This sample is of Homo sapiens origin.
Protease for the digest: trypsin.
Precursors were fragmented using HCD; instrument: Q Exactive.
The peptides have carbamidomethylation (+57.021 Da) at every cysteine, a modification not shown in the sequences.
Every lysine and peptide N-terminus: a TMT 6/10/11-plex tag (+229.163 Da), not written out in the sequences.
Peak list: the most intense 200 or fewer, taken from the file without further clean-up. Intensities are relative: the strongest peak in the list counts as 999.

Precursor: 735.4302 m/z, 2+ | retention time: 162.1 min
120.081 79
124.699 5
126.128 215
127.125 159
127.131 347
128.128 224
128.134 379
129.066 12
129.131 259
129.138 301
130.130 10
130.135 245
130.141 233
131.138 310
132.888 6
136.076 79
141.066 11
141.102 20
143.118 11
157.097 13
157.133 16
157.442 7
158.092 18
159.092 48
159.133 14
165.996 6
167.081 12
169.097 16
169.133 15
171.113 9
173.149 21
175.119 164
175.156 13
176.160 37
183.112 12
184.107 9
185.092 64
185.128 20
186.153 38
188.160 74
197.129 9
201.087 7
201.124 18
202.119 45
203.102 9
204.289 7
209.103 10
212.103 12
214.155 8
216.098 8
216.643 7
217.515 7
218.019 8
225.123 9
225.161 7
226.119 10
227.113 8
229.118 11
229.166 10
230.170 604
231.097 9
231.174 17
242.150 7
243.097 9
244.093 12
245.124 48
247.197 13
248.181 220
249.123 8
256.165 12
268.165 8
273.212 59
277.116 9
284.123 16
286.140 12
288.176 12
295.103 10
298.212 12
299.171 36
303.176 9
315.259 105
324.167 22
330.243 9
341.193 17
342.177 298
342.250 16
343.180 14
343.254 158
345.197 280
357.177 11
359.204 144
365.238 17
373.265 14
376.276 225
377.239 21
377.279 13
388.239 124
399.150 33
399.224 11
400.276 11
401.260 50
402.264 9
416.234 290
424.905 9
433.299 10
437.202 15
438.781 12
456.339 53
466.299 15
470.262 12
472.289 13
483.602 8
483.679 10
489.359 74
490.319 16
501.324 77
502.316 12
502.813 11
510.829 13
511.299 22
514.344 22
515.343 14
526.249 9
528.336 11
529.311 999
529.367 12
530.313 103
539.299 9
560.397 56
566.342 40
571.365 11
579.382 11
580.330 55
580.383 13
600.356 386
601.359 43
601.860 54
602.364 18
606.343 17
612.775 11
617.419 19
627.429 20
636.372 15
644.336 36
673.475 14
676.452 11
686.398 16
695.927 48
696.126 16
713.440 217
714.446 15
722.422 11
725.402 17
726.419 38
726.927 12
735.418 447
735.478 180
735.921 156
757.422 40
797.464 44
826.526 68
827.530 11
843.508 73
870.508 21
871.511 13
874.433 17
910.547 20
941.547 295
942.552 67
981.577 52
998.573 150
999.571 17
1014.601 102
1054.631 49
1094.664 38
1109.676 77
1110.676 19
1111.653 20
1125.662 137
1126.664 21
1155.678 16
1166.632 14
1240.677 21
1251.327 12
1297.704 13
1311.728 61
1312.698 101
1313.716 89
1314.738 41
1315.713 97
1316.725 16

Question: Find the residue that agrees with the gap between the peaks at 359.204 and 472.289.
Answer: That is a gap of 113.085, so it matches leucine or isoleucine (L/I) (residue mass 113.084).

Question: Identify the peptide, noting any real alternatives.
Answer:
- DAIAILDGIPSR	99%

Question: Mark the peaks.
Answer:
* 126.128 = reporter
* 127.125 = reporter
* 127.131 = reporter
* 128.128 = reporter
* 128.134 = reporter
* 129.131 = reporter
* 129.138 = reporter
* 130.130 = reporter
* 130.135 = reporter
* 130.141 = reporter
* 131.138 = reporter
* 143.118 = int GI-CO
* 157.097 = int PS-CO
* 157.133 = int AI-CO
* 158.092 = y1-NH3
* 167.081 = int PS-H2O
* 171.113 = int GI
* 175.119 = y1
* 185.092 = int PS
* 185.128 = int AI
* 201.124 = int LD-CO
* 229.118 = int LD
* 230.170 = cleaved tag
* 231.174 = cleaved tag 13C
* 245.124 = y2-NH3
* 256.165 = int AIA
* 268.165 = int GIP
* 286.140 = int LDG
* 298.212 = int IAI
* 341.193 = y3-H2O
* 342.177 = y3-NH3
* 343.180 = y3-NH3 13C
* 345.197 = b1
* 359.204 = y3
* 388.239 = a2
* 399.224 = int ILDG
* 416.234 = b2
* 472.289 = y4
* 501.324 = a3
* 600.356 = b4
* 601.359 = b4 13C
* 602.364 = b4 13C2
* 644.336 = y6
* 713.440 = b5
* 714.446 = b5 13C
* 726.419 = parent-H2O++
* 726.927 = parent-H2O++ 13C
* 757.422 = y7
* 826.526 = b6
* 827.530 = b6 13C
* 870.508 = y8
* 871.511 = y8 13C
* 941.547 = b7
* 942.552 = b7 13C
* 998.573 = b8
* 999.571 = b8 13C
* 1054.631 = y10
* 1111.653 = b9
* 1125.662 = y11
* 1126.664 = y11 13C

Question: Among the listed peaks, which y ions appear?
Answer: y1, y3, y4, y6, y7, y8, y10 and y11.

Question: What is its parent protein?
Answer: Anaphase-promoting complex subunit 7 (ANAPC7, Q9UJX3), residues 120 to 131.

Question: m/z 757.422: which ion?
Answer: You are looking at y7 at m/z 757.422, which corresponds to the last 7 residues (LDGIPSR), charge 1+.